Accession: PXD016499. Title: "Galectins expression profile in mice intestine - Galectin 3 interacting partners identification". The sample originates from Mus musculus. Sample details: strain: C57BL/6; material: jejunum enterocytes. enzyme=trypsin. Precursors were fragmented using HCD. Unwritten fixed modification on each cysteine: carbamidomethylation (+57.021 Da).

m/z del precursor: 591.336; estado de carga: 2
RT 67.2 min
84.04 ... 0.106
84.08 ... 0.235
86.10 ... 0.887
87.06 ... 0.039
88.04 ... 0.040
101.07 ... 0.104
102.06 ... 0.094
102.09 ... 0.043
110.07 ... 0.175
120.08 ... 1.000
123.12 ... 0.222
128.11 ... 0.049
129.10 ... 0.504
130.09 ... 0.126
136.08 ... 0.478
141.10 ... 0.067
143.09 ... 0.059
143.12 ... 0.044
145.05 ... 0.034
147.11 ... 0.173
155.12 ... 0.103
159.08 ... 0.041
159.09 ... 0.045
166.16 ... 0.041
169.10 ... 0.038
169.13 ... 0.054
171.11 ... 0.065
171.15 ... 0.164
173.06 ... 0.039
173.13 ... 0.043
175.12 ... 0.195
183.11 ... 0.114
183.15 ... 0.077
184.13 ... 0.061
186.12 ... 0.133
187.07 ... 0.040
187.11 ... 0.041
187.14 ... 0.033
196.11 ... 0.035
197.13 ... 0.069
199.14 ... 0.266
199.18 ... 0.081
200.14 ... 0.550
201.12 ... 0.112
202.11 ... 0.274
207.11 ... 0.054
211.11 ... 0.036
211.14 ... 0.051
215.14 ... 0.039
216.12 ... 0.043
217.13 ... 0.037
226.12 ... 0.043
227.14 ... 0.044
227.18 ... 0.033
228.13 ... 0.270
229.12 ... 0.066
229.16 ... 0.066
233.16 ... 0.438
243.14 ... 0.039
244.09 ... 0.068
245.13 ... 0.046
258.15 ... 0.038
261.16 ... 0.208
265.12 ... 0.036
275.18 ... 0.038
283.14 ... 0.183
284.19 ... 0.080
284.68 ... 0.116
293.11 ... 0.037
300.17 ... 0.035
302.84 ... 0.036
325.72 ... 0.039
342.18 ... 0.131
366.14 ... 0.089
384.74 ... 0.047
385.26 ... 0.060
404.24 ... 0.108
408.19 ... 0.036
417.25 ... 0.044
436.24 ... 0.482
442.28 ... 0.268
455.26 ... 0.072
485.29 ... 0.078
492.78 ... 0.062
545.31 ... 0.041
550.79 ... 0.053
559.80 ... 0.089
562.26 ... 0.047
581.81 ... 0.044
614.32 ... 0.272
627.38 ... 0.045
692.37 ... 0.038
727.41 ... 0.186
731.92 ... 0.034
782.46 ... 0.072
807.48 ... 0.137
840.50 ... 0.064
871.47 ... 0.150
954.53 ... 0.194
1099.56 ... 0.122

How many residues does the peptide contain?
The peptide is 11 residues long.

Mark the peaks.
{"175.12": "y1 +R", "385.26": "y3 +PL", "442.28": "y4 +G", "614.32": "y6 +GD", "727.41": "y7 +L", "840.50": "y8 +L", "954.53": "y9 +N", "228.13": "b2 +NI", "342.18": "b3 +N", "455.26": "b4 +L", "211.11": "b2-NH3", "87.06": "a1", "200.14": "a2", "86.10": "imm(L/I)", "88.04": "imm(D)"}

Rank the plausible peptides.
1. NINLLGDGPLR (almost certain, 99%)
Probably mixed in: FLINGKPFYFQGVNK (3+, m/z 591.32): y1 147.11, b2 261.16, y4 417.25, b5 545.31, y6 692.37, y9 1099.56